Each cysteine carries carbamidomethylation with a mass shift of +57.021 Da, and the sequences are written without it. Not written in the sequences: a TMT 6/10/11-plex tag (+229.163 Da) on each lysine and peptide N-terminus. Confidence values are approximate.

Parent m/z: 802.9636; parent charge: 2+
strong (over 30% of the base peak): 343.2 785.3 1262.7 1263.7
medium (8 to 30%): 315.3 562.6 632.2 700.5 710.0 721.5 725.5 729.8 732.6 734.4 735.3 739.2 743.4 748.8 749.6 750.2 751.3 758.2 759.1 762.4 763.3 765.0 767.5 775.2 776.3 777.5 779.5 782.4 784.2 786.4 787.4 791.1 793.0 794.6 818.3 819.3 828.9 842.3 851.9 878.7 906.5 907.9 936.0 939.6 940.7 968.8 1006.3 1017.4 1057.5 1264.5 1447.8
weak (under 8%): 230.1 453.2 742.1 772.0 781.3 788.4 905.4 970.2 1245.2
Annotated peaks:
m/z 721.5: y4
m/z 818.3: y5 +P
m/z 905.4: y6 +S
m/z 453.2: y6++
m/z 1262.7: y9 +PLF
m/z 343.2: b1 +I
m/z 700.5: b4 +PLF
m/z 787.4: b5 +S
m/z 315.3: a1
m/z 788.4: b5 isotope
Proposed sequence: IPLFSPQCGK
ID confidence: tentative
Precursor neutral mass: 1603.913 Da

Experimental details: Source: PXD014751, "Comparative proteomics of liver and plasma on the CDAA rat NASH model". Taxon: Rattus norvegicus. Conditions of this sample: strain: Han Wistar (RjHan:WI); time: 12 weeks on diet; diet: CDAA and CSAA animals mixed in one TMT plex. The enzyme used for digestion was trypsin. Acquisition: CID on Orbitrap Fusion Lumos. The fragment scans are low resolution (about ±0.5 m/z).